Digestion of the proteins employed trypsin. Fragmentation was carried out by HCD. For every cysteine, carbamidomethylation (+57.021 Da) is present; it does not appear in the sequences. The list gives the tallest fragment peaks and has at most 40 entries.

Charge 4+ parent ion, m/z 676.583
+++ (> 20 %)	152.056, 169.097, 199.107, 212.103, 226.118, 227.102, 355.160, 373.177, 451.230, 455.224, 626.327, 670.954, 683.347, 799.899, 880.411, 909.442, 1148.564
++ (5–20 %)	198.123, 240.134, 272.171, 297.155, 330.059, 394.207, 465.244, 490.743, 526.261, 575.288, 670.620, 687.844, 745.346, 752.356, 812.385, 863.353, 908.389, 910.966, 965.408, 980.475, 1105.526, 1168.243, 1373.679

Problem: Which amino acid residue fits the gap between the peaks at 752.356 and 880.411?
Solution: Between the peaks lies a gap of 128.055, matching glutamine (Q), for which the residue mass is 128.059.

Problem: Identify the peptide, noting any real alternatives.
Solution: GAPEPAQTQPQPQPQPAAPEGPEQPR
Assignment confidence: confident

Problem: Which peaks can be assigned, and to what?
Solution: 226.118 is b3, 455.224 is y8^2, 909.442 is y8, 227.102 is int PE, 683.347 is y6, 1148.564 is y11, 799.899 is y15^2, 880.411 is b9, 169.097 is int AP, 199.107 is int PE-CO, 626.327 is y5, 355.160 is b4, 451.230 is int QPQP, 1105.526 is b11, 812.385 is y7, 240.134 is int PAA, 198.123 is a3, 526.261 is y10^2, 465.244 is int PQPAA, 752.356 is b8, 980.475 is y9, 272.171 is y2, 297.155 is int PAQ, 394.207 is int PQPA, 1373.679 is y13, 490.743 is y9^2